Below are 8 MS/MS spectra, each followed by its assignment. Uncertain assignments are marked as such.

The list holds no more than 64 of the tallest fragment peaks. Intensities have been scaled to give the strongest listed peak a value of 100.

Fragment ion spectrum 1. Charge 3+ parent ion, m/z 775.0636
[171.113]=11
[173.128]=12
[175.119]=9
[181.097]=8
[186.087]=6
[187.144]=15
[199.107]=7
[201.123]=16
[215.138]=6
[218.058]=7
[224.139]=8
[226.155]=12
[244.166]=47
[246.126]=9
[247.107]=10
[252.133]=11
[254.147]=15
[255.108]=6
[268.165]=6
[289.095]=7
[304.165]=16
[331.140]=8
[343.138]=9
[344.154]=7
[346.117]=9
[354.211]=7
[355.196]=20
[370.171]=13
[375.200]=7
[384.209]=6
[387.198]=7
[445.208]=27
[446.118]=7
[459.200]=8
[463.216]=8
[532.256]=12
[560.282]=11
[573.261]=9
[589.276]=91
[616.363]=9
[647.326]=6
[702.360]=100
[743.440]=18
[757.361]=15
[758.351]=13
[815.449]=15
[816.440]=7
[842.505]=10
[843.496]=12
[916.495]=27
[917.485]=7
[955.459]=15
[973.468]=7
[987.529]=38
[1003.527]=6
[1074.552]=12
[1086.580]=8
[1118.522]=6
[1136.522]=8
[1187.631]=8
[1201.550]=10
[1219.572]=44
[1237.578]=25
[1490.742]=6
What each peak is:
244.166: y2
532.256: y4
589.276: y5
702.360: y6
815.449: y7
916.495: y8
987.529: y9
1086.580: y10
1187.631: y11
304.165: b3
375.200: b4
560.282: b6
647.326: b7
973.468: b10
1136.522: b11
1237.578: b12
226.155: y2-H2O
354.211: y3-H2O
355.196: y3-NH3
757.361: b8-H2O
758.351: b8-NH3
955.459: b10-H2O
1118.522: b11-H2O
1219.572: b12-H2O
1490.742: b15-H2O
171.113: int(VA)
173.128: int(TV-CO)
181.097: int(PT-H2O)
186.087: int(GQ)
187.144: int(TI-CO)
199.107: int(PT)
201.123: int(TV)
215.138: int(TI)
218.058: int(GC[+57.0215])
289.095: int(C[+57.0215]Q)
331.140: int(LGC[+57.0215])
344.154: int(QSQ)
346.117: int(GC[+57.0215]Q)
459.200: int(LGC[+57.0215]Q)
463.216: int(PTYT)
Interpretation: VGFAGQSQPTYTVATILGC[+57.0215]QPK (confidence 99%)
Mods: carbamidomethylation on C19; Explained intensity: 74%; Bond coverage: 14 of 21; Organism: Mus musculus; Observed mass: 2322.169 Da; Order taken from the database: V1-F3, G5-Q6, Q8-T10, C19-Q20, P21-K22

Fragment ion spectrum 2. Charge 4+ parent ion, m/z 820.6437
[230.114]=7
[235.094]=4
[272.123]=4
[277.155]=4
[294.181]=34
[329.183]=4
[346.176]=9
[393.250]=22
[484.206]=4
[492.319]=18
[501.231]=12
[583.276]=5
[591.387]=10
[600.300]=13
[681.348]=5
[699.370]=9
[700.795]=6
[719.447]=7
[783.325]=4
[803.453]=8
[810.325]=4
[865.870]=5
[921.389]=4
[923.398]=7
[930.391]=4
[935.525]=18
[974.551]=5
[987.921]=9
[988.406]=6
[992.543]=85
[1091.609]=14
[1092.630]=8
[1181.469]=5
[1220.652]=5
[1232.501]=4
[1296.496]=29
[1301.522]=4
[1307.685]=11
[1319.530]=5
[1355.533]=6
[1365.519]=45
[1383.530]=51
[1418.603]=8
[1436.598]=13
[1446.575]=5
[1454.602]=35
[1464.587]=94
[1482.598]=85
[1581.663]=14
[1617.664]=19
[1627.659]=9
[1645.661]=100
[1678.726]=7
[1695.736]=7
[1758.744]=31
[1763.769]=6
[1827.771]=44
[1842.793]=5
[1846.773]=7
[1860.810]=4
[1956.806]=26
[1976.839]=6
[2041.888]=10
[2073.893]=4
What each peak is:
294.181: y2
393.250: y3
492.319: y4
591.387: y5
719.447: y6
935.525: y8
992.543: y9
1091.609: y10
1220.652: y11
1307.685: y12
277.155: y2-NH3
1678.726: b15-H2O
921.389: b16-H2O²⁺
2041.888: b18-H2O
272.123: int(VGD)
329.183: int(TQV)
583.276: int(PVQEE)
Interpretation: LTPPVQEEM[+15.9949]GHC[+57.0215]DSVYLSEVGDTQVVVFK (confidence 90%)
Mods: oxidation on M9 and carbamidomethylation on C12; Explained intensity: 25%; Bond coverage: 10 of 28; Observed mass: 3278.546 Da; Order taken from the database: L1-L17, D22-T23, F28-K29

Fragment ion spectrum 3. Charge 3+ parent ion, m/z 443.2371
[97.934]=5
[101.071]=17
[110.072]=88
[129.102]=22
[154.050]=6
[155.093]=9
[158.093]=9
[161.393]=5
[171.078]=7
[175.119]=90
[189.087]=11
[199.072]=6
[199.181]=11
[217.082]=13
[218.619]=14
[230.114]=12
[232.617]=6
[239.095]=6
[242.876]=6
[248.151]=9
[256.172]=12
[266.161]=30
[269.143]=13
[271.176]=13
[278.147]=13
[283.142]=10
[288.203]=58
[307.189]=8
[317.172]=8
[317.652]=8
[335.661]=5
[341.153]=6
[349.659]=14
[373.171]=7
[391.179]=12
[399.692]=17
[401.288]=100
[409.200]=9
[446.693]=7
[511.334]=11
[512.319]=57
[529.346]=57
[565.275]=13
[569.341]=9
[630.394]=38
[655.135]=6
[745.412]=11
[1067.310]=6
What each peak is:
175.119: y1
288.203: y2
401.288: y3
529.346: y4
630.394: y5
266.161: b2
349.659: b6²⁺
158.093: y1-NH3
271.176: y2-NH3
511.334: y4-H2O
512.319: y4-NH3
307.189: y5-NH3²⁺
248.151: b2-H2O
232.617: b4-H2O²⁺
565.275: b5-H2O
283.142: b5-H2O²⁺
391.179: b7-H2O²⁺
189.087: int(SE-CO)
199.072: int(SE-H2O)
217.082: int(SE)
230.114: int(TQ)
101.071: immonium Q
110.072: immonium H
Interpretation: HKSETDTQLIR (confidence 99%)
Mods: none; Explained intensity: 75%; Bond coverage: 6 of 10; Organism: Mus musculus; Observed mass: 1326.689 Da; Order taken from the database: H1-K2, S3-D6

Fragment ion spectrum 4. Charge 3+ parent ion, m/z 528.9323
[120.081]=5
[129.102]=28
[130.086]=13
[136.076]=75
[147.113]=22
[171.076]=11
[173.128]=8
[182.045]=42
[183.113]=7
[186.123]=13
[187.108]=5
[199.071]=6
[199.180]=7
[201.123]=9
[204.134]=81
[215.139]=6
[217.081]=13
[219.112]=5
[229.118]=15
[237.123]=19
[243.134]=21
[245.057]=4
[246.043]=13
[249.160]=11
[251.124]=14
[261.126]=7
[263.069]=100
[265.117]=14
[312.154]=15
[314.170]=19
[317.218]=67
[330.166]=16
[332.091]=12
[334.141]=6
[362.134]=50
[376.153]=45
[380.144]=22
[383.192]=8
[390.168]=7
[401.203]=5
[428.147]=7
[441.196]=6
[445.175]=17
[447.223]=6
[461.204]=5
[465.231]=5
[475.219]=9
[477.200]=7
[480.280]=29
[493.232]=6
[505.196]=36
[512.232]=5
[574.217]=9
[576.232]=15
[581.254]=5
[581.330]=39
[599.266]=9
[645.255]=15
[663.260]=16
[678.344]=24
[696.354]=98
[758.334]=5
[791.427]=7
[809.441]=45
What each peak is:
147.113: y1
204.134: y2
317.218: y3
480.280: y4
581.330: y5
696.354: y6
809.441: y7
263.069: b2
376.153: b3
505.196: b4
576.232: b5
663.260: b6
129.102: y1-H2O
130.086: y1-NH3
186.123: y2-H2O
187.108: y2-NH3
678.344: y6-H2O
791.427: y7-H2O
199.071: b2-CH4SO
245.057: b2-H2O
312.154: b3-CH4SO
441.196: b4-CH4SO
512.232: b5-CH4SO
599.266: b6-CH4SO
645.255: b6-H2O
758.334: b7-H2O
477.200: a4
173.128: int(SI-CO)
183.113: int(SI-H2O)
201.123: int(SI)
215.139: int(LE-CO)
217.081: int(DT)
229.118: int(LD)
237.123: int(TY-CO)
243.134: int(LE)
261.126: int(M[+15.9949]L)
265.117: int(TY)
314.170: int(LEA)
330.166: int(LDT)
362.134: int(DTY-H2O)
380.144: int(DTY)
390.168: int(M[+15.9949]LE)
401.203: int(LEAS)
461.204: int(M[+15.9949]LEA)
493.232: int(LDTY)
136.076: immonium Y
Interpretation: DM[+15.9949]LEASILDTYLGK (confidence 99%)
Mods: oxidation on M2; Explained intensity: 85%; Bond coverage: 12 of 13; Observed mass: 1583.775 Da; Order taken from the database: D1-M2

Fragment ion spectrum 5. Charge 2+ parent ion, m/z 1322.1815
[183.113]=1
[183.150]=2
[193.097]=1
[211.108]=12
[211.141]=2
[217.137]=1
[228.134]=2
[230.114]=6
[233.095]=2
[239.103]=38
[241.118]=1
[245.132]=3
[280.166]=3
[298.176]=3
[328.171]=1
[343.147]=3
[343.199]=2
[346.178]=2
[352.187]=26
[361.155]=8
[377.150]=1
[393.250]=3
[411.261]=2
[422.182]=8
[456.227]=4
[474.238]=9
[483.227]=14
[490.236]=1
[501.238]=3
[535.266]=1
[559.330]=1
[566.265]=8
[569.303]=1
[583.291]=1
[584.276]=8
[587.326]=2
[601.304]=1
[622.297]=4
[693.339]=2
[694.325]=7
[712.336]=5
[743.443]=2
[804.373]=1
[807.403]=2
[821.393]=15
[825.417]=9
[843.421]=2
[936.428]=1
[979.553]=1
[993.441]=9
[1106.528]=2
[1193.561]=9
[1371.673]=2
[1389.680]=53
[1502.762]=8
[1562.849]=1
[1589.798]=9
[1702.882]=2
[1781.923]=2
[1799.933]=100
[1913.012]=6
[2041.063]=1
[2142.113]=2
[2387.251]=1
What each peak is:
422.182: y3
535.266: y4
622.297: y5
693.339: y6
821.393: y7
936.428: y8
993.441: y9
1106.528: y10
804.373: y7-NH3
Interpretation: [+42.0106]-GVLM[+15.9949]TQSPLSLPVRLGDQASISC[+57.0215]R (confidence 90%)
Mods: acetylation on the N-terminus, oxidation on M4 and carbamidomethylation on C23; Explained intensity: 10%; Bond coverage: 8 of 23; Organism: Mus musculus; Observed mass: 2642.348 Da; Order taken from the database: G1-R14, S22-R24

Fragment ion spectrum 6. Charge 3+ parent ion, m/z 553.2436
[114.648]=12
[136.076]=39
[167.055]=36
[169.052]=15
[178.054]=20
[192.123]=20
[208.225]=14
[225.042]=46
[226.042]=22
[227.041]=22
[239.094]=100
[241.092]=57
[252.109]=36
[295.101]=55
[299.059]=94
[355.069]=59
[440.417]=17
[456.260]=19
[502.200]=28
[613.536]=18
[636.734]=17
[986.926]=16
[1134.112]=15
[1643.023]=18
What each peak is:
136.076: immonium Y
Interpretation: SYDYQSVC[+57.0215]DPGAAPK (confidence 60%)
Observed mass: 1656.709 Da

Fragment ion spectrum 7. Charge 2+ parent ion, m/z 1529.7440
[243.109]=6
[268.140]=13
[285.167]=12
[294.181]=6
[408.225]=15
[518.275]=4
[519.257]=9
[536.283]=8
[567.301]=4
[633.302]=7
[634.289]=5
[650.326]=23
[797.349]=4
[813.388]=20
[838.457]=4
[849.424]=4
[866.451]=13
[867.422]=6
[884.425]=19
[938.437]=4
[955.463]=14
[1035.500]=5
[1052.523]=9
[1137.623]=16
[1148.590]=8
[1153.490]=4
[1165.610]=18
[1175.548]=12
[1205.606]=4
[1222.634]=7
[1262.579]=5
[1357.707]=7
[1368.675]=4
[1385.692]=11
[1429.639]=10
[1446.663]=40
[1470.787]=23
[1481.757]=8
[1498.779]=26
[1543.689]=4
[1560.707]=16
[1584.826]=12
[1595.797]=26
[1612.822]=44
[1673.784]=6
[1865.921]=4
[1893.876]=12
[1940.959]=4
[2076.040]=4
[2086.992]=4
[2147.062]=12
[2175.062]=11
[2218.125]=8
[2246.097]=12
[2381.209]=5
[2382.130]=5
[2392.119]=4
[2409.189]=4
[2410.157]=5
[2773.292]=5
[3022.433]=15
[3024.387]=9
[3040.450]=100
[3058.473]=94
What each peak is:
294.181: y2
1893.876: y17
285.167: b2
567.301: b5
866.451: b8
1052.523: b9
1165.610: b10
1222.634: b11
938.437: y17-H2O²⁺
268.140: b2-NH3
849.424: b8-NH3
1035.500: b9-NH3
1148.590: b10-NH3
1205.606: b11-NH3
838.457: a8
1137.623: a10
3058.473: precursor
Interpretation: QRPGQGLEWIGRIAPGSGSTYYNEM[+15.9949]FK (confidence 70%) or QRPGQGLEWIGRIAP[+15.9949]GSGSTYYNEMFK (confidence 15%)
Organism: Mus musculus; Observed mass: 3057.473 Da

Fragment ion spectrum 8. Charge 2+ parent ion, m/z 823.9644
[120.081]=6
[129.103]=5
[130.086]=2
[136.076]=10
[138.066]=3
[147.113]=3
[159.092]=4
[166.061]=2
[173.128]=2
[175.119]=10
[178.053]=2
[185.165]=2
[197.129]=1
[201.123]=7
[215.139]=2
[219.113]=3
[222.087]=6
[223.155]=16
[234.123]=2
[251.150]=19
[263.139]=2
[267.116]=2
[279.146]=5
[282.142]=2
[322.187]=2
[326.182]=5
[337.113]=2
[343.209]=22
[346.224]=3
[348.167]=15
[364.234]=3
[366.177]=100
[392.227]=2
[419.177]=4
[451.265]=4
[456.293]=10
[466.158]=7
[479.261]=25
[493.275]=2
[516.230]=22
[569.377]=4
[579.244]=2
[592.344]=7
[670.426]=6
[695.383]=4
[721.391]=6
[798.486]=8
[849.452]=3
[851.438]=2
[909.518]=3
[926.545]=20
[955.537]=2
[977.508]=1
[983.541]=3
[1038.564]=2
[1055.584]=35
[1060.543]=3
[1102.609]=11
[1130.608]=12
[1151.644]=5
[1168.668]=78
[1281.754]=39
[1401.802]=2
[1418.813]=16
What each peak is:
175.119: y1
343.209: y3
456.293: y4
569.377: y5
670.426: y6
798.486: y7
926.545: y8
1055.584: y9
1168.668: y10
1281.754: y11
1418.813: y12
366.177: b3
479.261: b4
592.344: b5
721.391: b6
849.452: b7
977.508: b8
326.182: y3-NH3
909.518: y8-NH3
1038.564: y9-NH3
1151.644: y10-NH3
348.167: b3-H2O
1060.543: b9-H2O
201.123: a2
451.265: a4
197.129: int(TI-H2O)
215.139: int(TI)
223.155: int(IH-CO)
251.150: int(IH)
364.234: int(IHI)
493.275: int(HILE)
Interpretation: DIHILEQQTILPAR (confidence 99%)
Mods: none; Explained intensity: 77%; Bond coverage: 11 of 13; Organism: Mus musculus; Observed mass: 1645.914 Da; Order taken from the database: D1-I2, P12-A13

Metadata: Biological source: Mus musculus. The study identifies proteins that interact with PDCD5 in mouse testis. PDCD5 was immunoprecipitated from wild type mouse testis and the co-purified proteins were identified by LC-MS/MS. The enzyme used for digestion was trypsin. The experiment used Q Exactive Plus as its mass spectrometer. Note that fragments of known charge are reported as if singly charged.